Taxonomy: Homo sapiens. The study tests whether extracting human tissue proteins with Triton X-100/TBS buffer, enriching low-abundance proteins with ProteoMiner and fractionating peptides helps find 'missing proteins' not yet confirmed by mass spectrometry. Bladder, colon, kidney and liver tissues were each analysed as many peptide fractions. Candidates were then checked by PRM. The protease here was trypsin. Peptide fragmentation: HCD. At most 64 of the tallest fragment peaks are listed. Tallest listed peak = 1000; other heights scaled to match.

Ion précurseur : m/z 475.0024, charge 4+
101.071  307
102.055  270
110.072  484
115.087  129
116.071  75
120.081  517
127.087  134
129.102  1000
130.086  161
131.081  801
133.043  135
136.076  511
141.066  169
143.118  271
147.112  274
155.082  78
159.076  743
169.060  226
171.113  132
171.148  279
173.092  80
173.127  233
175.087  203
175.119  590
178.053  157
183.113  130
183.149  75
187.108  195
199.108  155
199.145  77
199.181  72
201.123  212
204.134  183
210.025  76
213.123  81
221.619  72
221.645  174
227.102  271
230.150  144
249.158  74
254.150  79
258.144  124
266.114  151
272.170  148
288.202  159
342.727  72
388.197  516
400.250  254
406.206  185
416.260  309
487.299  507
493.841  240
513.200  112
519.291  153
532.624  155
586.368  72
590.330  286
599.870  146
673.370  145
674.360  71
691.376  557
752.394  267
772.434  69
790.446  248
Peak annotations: y1 +R (175.119), y2 +I (288.202), y3 +Q (416.260), y4 +A (487.299), y5 +V (586.368), y10²⁺ (599.870), y10³⁺ (400.250), b2-H2O (169.060), b3-H2O (266.114), a1 (102.055), a2 (159.076), Q immonium (101.071)
ID: EGPEGNDIRKTNVAQIR 90%
Calculated mass: 1895.9813 Da
Precursor mass error: -0.4 ppm
Share of listed intensity explained: 25%
Bond coverage: 6 of 16
From protein: AMP deaminase 3 (AMPD3, Q01432)
Residues: 722-738
Protein's organism: Homo sapiens
Residues whose order the peaks leave open: E1-D7, I8-N12